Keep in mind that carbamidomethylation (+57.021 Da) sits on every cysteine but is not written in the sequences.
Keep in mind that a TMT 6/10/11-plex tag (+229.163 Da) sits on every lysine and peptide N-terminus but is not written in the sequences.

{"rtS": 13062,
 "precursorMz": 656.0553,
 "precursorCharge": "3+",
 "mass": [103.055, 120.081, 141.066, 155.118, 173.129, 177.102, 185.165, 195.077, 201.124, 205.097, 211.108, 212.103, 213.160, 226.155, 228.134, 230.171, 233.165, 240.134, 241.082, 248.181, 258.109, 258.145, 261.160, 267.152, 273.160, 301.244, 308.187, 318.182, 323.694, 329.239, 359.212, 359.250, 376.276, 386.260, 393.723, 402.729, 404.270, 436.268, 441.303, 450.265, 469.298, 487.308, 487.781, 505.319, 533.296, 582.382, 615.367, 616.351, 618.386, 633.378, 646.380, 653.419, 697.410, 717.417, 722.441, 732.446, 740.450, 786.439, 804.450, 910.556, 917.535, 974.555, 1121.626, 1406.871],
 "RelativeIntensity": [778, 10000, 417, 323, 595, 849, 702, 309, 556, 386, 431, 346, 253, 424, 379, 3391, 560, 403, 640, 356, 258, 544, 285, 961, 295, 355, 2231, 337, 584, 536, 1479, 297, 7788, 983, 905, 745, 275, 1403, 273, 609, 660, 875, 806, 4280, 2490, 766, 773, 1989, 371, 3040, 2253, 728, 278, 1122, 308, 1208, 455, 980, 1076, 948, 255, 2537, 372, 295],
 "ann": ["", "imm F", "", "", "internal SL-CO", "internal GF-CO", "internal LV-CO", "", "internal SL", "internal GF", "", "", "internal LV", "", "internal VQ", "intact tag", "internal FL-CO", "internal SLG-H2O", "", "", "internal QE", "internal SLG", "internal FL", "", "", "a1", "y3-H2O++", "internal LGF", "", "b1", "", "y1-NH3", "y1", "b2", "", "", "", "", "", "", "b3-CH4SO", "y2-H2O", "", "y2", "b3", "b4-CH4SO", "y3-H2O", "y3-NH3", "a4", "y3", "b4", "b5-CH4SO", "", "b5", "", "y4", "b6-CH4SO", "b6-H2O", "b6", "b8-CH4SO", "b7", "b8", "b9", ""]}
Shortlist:
- VGM(ox)LASLGFLVQEK, 99%
Molecular formula: C84[13C]8H154N18[15N]2O24S | Matched intensity: 82% | Backbone bonds with an ion: 13 of 13 | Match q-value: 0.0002 | Protein: Light harvesting protein (Lhcf75, R1EFU9) | Taxon: Emiliania huxleyi | Residues the ladder does not order: none

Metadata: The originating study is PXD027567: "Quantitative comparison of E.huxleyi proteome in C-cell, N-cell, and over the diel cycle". Sample origin: Emiliania huxleyi. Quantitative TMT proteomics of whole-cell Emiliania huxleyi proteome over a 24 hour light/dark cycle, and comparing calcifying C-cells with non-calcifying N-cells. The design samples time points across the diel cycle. The peptides result from digestion with trypsin. Mass spectrometer: Q Exactive HF. Fragmentation method: HCD.